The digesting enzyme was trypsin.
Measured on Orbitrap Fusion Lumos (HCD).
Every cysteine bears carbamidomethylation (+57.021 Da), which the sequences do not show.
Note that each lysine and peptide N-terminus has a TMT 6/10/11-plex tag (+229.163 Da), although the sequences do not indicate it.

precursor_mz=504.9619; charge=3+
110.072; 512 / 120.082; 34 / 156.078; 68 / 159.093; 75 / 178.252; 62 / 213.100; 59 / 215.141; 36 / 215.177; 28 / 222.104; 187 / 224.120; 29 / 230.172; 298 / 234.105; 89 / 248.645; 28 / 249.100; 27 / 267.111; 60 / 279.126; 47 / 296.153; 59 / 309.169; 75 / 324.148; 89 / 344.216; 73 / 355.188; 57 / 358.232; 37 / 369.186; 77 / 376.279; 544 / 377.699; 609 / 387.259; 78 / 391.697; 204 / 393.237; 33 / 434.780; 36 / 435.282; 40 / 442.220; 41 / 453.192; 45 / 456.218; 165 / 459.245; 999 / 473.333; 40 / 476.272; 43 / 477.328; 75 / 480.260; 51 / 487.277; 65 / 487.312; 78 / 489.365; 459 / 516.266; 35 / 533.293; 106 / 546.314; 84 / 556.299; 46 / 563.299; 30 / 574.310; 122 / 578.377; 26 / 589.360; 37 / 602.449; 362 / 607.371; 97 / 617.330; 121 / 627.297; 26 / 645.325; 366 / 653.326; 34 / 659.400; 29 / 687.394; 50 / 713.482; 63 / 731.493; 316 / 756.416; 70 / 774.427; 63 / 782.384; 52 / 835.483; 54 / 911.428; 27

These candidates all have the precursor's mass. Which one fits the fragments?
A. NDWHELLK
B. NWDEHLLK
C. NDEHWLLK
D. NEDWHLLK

The answer is A, NDWHELLK. Ion types: b and y; matched: 12 for A, 8 for B, 7 for C and 6 for D.

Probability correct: 99%
Matched peaks:
m/z 459.245: b2
m/z 376.279: y1
m/z 110.072: imm(H)
m/z 489.365: y2
m/z 645.325: b3
m/z 602.449: y3
m/z 731.493: y4
m/z 230.172: cleaved tag
m/z 391.697: b4++
m/z 456.218: b5++
m/z 617.330: a3
m/z 324.148: int WH
m/z 159.093: imm(W)
m/z 344.216: b1
m/z 713.482: y4-H2O
m/z 267.111: int HE
m/z 296.153: int WH-CO
m/z 782.384: b4
m/z 453.192: int WHE
m/z 442.220: b2-NH3
m/z 435.282: y5++ M+1
m/z 434.780: y5++
m/z 249.100: int HE-H2O
m/z 911.428: b5